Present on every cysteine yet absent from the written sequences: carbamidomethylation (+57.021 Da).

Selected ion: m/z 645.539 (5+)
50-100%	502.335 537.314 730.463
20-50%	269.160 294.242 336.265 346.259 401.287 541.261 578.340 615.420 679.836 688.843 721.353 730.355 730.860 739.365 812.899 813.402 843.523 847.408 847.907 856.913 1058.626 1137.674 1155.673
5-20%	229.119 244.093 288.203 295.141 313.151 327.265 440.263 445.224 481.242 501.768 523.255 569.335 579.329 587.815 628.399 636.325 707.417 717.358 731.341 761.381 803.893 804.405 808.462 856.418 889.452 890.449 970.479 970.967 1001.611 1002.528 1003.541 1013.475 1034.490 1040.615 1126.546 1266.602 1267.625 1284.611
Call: PCRPLHQLATDSTFSLDQPGGTLDLTLIR as its M+1 isotope
Est. probability: 0.90
Modified residues: only the fixed ones | Molecular formula: C140H228N40O45S | Bond coverage: 17 of 28 | Protein: Transcription intermediary factor 1-beta (TRIM28, Q13263) | Protein positions: 716-744 | Species: Homo sapiens | Order not fixed by the main ion series: P1-H6, A9-T10, D11-S12, L16-D17, G21-T22, L23-D24, I28-R29
Identified fragments: 229.119 = internal LD | 244.093 = internal DQ | 288.203 = y2 | 313.151 = internal PGGT | 401.287 = y3 | 445.224 = b7++ | 501.768 = b8++ | 502.335 = y4 | 541.261 = internal PGGTLD | 569.335 = y11-H2O++ | 578.340 = y11++ | 587.815 = b10++ | 615.420 = y5 | 636.325 = b11-H2O++ | 679.836 = b12-H2O++ | 688.843 = b12++ | 730.355 = b13-H2O++ | 730.860 = b13-NH3++ | 739.365 = b13++ | 761.381 = b6 | 803.893 = b14-H2O++ | 812.899 = b14++ | 813.402 = b14++ iso1 | 843.523 = y7 | 847.408 = b15-H2O++ | 847.907 = b15-NH3++ | 856.418 = b15++ | 856.913 = b15++ iso1 | 889.452 = b7 | 890.449 = b7 iso1 | 970.479 = b17++ | 1001.611 = y9 | 1002.528 = b8 | 1034.490 = b18++ | 1040.615 = y10-H2O | 1058.626 = y10 | 1137.674 = y11-H2O | 1155.673 = y11

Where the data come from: Material from Homo sapiens was analysed. Tandem mass spectra were obtained by HCD.